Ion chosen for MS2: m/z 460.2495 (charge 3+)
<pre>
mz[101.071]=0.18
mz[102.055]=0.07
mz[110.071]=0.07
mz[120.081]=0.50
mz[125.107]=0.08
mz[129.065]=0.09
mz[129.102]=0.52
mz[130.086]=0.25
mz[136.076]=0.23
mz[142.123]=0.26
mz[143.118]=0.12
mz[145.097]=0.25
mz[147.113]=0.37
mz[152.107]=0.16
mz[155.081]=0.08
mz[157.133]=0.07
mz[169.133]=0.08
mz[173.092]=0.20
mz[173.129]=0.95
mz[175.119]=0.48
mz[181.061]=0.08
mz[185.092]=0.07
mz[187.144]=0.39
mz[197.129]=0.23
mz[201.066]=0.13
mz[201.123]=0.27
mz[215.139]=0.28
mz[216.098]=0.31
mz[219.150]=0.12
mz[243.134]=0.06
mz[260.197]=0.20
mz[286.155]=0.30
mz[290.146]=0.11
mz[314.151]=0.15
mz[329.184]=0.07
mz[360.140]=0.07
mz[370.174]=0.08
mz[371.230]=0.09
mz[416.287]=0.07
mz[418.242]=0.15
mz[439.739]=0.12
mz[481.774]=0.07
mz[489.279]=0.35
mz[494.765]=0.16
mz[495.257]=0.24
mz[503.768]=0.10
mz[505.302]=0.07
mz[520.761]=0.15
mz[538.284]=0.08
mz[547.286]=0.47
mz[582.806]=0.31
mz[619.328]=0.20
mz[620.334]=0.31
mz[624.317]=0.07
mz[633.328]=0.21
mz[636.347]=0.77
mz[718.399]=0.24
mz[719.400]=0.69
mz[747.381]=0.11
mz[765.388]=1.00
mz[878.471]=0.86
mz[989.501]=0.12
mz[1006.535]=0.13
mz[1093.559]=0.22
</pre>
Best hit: LTASQLEFAKDR (confidence 99%)
Modified residues: none; Theoretical neutral mass: 1377.7252 Da; Precursor error: +1.0 ppm; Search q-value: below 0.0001; Precursor neutral mass: 1377.727 Da; Residues the ladder does not order: none
Peak labels:
<pre>
mz[101.071]=0.18 (immonium Q)
mz[102.055]=0.07 (immonium E)
mz[110.071]=0.07 (n/a)
mz[120.081]=0.50 (immonium F)
mz[125.107]=0.08 (n/a)
mz[129.065]=0.09 (n/a)
mz[129.102]=0.52 (n/a)
mz[130.086]=0.25 (n/a)
mz[136.076]=0.23 (n/a)
mz[142.123]=0.26 (n/a)
mz[143.118]=0.12 (n/a)
mz[145.097]=0.25 (int TA-CO)
mz[147.113]=0.37 (n/a)
mz[152.107]=0.16 (n/a)
mz[155.081]=0.08 (int TA-H2O)
mz[157.133]=0.07 (n/a)
mz[169.133]=0.08 (n/a)
mz[173.092]=0.20 (int TA)
mz[173.129]=0.95 (n/a)
mz[175.119]=0.48 (y1)
mz[181.061]=0.08 (n/a)
mz[185.092]=0.07 (n/a)
mz[187.144]=0.39 (a2)
mz[197.129]=0.23 (b2-H2O)
mz[201.066]=0.13 (n/a)
mz[201.123]=0.27 (n/a)
mz[215.139]=0.28 (b2)
mz[216.098]=0.31 (int SQ)
mz[219.150]=0.12 (n/a)
mz[243.134]=0.06 (int LE)
mz[260.197]=0.20 (n/a)
mz[286.155]=0.30 (n/a)
mz[290.146]=0.11 (y2)
mz[314.151]=0.15 (n/a)
mz[329.184]=0.07 (int SQL)
mz[360.140]=0.07 (n/a)
mz[370.174]=0.08 (n/a)
mz[371.230]=0.09 (n/a)
mz[416.287]=0.07 (n/a)
mz[418.242]=0.15 (y3)
mz[439.739]=0.12 (y7++)
mz[481.774]=0.07 (n/a)
mz[489.279]=0.35 (y4)
mz[494.765]=0.16 (y8-H2O++)
mz[495.257]=0.24 (y8-NH3++)
mz[503.768]=0.10 (y8++)
mz[505.302]=0.07 (n/a)
mz[520.761]=0.15 (n/a)
mz[538.284]=0.08 (y9-H2O++)
mz[547.286]=0.47 (y9++)
mz[582.806]=0.31 (y10++)
mz[619.328]=0.20 (n/a)
mz[620.334]=0.31 (n/a)
mz[624.317]=0.07 (y11-H2O++)
mz[633.328]=0.21 (y11++)
mz[636.347]=0.77 (y5)
mz[718.399]=0.24 (n/a)
mz[719.400]=0.69 (n/a)
mz[747.381]=0.11 (y6-H2O)
mz[765.388]=1.00 (y6)
mz[878.471]=0.86 (y7)
mz[989.501]=0.12 (y8-NH3)
mz[1006.535]=0.13 (y8)
mz[1093.559]=0.22 (y9)
</pre>

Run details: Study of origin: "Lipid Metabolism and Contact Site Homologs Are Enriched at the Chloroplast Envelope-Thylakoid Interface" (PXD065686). The sample was obtained from Lathyrus oleraceus. Recorded for this sample: material: chloroplast membrane fraction; extract: sucrose gradient membrane fraction, in-gel tryptic digest. Protein cleavage by trypsin. Mass spectrometer used: Orbitrap Eclipse.